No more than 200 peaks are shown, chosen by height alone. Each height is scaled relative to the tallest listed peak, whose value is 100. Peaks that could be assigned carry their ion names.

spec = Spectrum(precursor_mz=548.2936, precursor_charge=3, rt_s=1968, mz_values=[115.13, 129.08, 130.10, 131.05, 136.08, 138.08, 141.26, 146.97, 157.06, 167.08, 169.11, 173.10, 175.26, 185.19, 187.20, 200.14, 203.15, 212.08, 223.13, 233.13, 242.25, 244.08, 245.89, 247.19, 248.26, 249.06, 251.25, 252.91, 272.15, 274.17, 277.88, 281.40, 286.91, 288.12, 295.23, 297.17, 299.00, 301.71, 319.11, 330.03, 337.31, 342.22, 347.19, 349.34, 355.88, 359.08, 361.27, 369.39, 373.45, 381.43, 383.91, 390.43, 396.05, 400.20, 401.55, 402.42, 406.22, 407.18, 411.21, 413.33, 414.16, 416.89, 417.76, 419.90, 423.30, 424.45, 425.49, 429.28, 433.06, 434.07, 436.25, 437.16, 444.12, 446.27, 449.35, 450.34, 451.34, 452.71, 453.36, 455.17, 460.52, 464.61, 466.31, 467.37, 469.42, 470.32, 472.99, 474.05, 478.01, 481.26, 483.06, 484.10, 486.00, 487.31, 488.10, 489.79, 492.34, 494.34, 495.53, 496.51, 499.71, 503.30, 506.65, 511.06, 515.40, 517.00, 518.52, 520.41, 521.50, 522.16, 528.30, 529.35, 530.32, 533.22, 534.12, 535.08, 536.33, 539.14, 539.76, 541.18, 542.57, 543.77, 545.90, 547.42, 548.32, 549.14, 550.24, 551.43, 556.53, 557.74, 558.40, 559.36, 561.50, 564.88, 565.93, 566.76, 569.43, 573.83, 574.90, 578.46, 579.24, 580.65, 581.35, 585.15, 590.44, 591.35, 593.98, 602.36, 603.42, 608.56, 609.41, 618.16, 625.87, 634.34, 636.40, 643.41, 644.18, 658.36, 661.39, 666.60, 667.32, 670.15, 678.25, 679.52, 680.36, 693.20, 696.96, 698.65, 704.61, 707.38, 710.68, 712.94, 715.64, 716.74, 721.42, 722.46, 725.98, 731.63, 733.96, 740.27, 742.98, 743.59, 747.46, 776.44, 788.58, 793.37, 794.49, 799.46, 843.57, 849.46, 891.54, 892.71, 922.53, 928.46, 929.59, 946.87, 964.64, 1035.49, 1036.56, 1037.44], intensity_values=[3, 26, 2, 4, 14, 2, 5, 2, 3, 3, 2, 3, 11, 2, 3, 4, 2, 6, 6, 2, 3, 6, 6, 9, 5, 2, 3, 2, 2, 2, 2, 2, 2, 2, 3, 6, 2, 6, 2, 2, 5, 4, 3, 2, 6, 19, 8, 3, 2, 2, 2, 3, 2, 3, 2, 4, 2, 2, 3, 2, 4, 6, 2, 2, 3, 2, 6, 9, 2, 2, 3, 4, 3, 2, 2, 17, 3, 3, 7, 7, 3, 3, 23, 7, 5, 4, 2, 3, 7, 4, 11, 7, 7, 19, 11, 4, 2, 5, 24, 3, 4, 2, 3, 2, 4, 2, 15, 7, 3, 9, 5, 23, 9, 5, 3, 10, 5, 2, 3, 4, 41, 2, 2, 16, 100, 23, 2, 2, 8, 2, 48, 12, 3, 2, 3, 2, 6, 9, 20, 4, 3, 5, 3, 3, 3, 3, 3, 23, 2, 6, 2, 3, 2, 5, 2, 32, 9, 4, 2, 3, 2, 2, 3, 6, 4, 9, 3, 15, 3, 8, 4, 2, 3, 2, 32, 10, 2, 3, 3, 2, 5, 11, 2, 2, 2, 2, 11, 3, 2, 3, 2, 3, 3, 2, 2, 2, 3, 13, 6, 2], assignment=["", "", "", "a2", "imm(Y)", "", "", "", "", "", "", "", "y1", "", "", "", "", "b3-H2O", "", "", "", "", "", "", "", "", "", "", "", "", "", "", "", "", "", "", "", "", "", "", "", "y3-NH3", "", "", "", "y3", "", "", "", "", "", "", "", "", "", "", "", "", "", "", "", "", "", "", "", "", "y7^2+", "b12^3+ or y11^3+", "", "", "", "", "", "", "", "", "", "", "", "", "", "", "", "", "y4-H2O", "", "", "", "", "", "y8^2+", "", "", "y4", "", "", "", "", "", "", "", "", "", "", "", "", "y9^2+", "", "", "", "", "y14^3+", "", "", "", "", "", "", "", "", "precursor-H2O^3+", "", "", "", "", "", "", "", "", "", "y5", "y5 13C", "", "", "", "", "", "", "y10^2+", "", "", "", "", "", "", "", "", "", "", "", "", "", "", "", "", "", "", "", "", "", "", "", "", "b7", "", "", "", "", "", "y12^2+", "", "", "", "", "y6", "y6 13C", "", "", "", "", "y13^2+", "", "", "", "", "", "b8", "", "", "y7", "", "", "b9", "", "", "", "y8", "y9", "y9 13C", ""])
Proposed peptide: GTAQHIADKYAQLAR 0.99
PTMs: none
Formula: C71H115N23O22
Error: +0.2 ppm
Matched intensity: 30%
Bond coverage: 12 of 14
Neutral mass: 1641.859 Da

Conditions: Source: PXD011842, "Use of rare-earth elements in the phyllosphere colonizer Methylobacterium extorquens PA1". The sample material stems from Methylorubrum extorquens PA1. Recorded for this sample: strain: PA1; material: bacterial cells. Digestion was done with trypsin. These are HCD spectra acquired on Orbitrap Fusion. Fragments were measured at unit resolution, so match them within 0.5 m/z.